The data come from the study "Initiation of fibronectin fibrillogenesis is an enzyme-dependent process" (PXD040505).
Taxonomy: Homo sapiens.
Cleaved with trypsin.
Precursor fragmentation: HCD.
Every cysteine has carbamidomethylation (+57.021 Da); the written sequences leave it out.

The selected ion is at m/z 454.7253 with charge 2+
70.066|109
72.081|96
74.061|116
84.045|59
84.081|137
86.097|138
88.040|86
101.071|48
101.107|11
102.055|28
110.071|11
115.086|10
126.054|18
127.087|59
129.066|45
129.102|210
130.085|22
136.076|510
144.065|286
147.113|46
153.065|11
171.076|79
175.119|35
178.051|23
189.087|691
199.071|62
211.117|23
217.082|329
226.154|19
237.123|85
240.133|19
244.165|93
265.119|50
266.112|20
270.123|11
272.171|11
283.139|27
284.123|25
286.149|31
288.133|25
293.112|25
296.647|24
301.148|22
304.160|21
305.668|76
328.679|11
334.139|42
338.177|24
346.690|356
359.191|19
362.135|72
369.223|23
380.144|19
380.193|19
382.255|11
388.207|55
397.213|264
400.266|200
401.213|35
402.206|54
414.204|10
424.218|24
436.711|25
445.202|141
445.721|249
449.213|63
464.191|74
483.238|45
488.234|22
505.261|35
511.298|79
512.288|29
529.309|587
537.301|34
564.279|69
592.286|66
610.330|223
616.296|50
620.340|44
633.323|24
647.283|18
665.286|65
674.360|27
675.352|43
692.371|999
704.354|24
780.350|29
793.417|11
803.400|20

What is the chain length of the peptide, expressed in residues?
Length: 7 residues.

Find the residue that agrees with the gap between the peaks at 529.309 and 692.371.
Observed difference: 163.062. Matching residue: tyrosine (Y). Residue mass: 163.063.

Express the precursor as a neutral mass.
In daltons, 907.436, from (m/z − 1.00728) × 2.

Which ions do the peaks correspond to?
692.371 y5
189.087 a2
529.309 y4
136.076 immonium Y
346.690 y5++
217.082 b2
397.213 y6++
445.721 parent-H2O++
129.102 y1-H2O
400.266 y3
84.081 immonium K-NH3
74.061 immonium T
70.066 immonium P
244.165 y2
88.040 a1
237.123 internal-TY-CO
511.298 y4-H2O
362.135 b3-H2O
665.286 b5
449.213 internal-YER
199.071 b2-H2O
84.045 immonium E-H2O
388.207 y6-H2O++
265.119 internal-TY
147.113 y1
286.149 internal-ER
102.055 immonium E
674.360 y5-H2O
293.112 internal-YE
338.177 y5-NH3++
130.085 y1-NH3
226.154 y2-H2O
380.144 b3
647.283 b5-H2O
101.107 immonium K
382.255 y3-H2O
793.417 y6

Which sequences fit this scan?
DTYERPK - 0.99

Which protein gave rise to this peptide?
Fibronectin (FN1, P02751), residues 110 to 116.

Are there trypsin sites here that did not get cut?
None present.

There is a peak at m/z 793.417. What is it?
Identity of m/z 793.417: y6 - the last 6 residues (TYERPK), charge 1+.

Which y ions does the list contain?
y1, y2, y3, y4, y5 and y6.